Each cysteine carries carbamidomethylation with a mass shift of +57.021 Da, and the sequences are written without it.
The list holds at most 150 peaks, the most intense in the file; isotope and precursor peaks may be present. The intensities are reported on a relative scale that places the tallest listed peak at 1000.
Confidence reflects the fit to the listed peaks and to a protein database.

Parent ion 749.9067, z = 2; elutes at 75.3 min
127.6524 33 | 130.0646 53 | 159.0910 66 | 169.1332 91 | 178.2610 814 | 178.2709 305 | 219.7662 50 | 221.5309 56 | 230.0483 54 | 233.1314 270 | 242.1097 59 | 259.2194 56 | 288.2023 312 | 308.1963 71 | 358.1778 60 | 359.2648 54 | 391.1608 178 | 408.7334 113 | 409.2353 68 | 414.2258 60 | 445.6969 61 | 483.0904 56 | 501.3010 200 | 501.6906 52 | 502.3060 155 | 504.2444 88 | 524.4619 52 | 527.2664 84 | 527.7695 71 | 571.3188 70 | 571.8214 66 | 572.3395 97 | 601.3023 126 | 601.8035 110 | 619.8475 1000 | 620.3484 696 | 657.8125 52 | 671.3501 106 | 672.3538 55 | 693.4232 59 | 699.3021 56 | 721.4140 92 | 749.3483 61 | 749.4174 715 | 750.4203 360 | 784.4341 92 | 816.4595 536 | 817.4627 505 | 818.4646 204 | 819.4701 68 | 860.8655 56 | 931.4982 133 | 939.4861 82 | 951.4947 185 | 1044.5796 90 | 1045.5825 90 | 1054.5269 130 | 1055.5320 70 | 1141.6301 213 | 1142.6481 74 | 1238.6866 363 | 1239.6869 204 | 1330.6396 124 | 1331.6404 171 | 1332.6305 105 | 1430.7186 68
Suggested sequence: M[Oxidation]LPPLFLNPGDLR
Chance of being right: 99%
Other possibilities: none
PTMs: oxidation on M1
Chemical formula: C69H111N17O18S
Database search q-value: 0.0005
Measured neutral mass: 1497.799 Da
Termini: one end was not made by the enzyme
Fragment assignments: 233.1314 is a2, 288.2023 is y2, 308.1963 is LPP internal, 358.1778 is b3, 571.3188 is y10++, 571.8214 is y10++ iso1, 619.8475 is y11++, 620.3484 is y11++ iso1, 671.3501 is y6, 672.3538 is y6 iso1, 784.4341 is y7, 931.4982 is y8, 1044.5796 is y9, 1045.5825 is y9 iso1, 1141.6301 is y10, 1238.6866 is y11, 1239.6869 is y11 iso1

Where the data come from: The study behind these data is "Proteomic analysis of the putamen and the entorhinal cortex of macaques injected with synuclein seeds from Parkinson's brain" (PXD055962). Experimental condition: organism: Papio (baboon). Peptides were produced with trypsin as the protease. MS2 spectra: HCD, acquired on Orbitrap Fusion Lumos.